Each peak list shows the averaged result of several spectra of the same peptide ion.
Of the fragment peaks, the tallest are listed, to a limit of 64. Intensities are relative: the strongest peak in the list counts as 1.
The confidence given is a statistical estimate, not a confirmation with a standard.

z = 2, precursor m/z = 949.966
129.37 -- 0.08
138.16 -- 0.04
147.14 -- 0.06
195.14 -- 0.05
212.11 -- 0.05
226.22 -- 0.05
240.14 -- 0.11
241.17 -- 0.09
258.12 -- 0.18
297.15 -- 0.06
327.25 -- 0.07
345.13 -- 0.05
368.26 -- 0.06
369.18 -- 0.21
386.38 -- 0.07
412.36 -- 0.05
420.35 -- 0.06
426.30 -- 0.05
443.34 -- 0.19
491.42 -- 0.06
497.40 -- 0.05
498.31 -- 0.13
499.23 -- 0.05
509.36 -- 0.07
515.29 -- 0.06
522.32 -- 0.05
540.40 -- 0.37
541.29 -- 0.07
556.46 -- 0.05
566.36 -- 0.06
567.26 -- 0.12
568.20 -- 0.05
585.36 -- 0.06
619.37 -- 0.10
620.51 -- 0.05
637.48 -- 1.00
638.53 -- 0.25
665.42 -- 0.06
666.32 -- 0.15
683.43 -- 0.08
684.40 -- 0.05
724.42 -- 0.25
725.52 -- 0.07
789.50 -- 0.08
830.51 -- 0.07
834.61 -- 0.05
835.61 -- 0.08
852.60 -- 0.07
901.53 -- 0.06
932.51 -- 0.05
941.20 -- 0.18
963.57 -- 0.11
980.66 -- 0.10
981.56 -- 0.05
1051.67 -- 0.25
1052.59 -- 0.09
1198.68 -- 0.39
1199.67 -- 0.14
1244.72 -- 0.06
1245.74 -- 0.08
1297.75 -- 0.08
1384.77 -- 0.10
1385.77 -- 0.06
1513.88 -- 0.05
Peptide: QEQESVFAQQSPPPQAK, probability 99%
PTMs: none
Cleavages seen: 13 of 16
Fragment annotation: 147.14 [y(1)] | 240.14 [b(2)-18] | 258.12 [b(2)] | 368.26 [b(3)-18] | 369.18 [b(3)-17] | 386.38 [b(3)] | 426.30 [y(4)-17] | 443.34 [y(4)] | 497.40 [b(4)-18] | 498.31 [b(4)-17] | 499.23 [b(4)-17 isotope] | 515.29 [b(4)] | 522.32 [y(5)-18] | 540.40 [y(5)] | 541.29 [y(5) isotope] | 585.36 [b(5)-17] | 619.37 [y(6)-18] | 637.48 [y(6)] | 638.53 [y(6) isotope] | 683.43 [b(6)-18] | 724.42 [y(7)] | 725.52 [y(7) isotope] | 830.51 [b(7)-18] | 834.61 [y(8)-18] | 852.60 [y(8)] | 901.53 [b(8)-18] | 941.20 [precursor-18^2] | 963.57 [y(9)-17] | 980.66 [y(9)] | 981.56 [y(9) isotope] | 1051.67 [y(10)] | 1052.59 [y(10) isotope] | 1198.68 [y(11)] | 1199.67 [y(11) isotope] | 1244.72 [b(11)-18] | 1245.74 [b(11)-17] | 1297.75 [y(12)] | 1384.77 [y(13)] | 1385.77 [y(13) isotope] | 1513.88 [y(14)]

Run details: Species of origin: Zea mays. Fragmentation | HCD. Low-resolution MS/MS; allow 0.5 m/z on fragment masses.